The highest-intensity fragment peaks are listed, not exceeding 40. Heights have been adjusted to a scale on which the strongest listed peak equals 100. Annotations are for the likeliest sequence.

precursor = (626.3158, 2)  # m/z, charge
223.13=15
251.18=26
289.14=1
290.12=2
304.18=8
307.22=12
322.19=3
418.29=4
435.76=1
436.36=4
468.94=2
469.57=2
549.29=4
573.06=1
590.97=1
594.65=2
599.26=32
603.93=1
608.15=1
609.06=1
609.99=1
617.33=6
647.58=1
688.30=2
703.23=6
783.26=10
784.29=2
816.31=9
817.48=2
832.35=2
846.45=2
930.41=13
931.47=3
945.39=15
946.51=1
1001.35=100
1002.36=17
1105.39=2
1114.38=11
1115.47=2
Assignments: 223.13 a_2, 251.18 b_2, 304.18 b_3-H2O, 307.22 y_2, 322.19 b_3, 468.94 b_4, 549.29 y_4, 617.33 precursor-H2O++, 703.23 b_6, 783.26 y_6, 784.29 y_6 M+1, 816.31 b_7, 817.48 b_7 M+1, 930.41 y_7, 931.47 y_7 M+1, 945.39 b_8, 946.51 b_8 M+1, 1001.35 y_8, 1002.36 y_8 M+1, 1105.39 b_9, 1114.38 y_9, 1115.47 y_9 M+1
Match: HIAFYAIEC[Carbamidomethyl]K (99%)
PTMs: carbamidomethylation on C9; Precursor error: +4.2 ppm; Bond coverage: 8 of 9; Residues the ladder does not order: Y5-A6

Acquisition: Sample: Oryza sativa. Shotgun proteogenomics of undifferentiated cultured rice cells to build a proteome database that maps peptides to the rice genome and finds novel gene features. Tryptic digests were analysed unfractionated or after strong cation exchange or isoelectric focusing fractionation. Experimental condition: material: undifferentiated cultured cells; extract: tryptic digest; fraction: IEF fraction 4. Protein cleavage by trypsin. The data come from LTQ Orbitrap. Fragment tolerance: 0.5 m/z.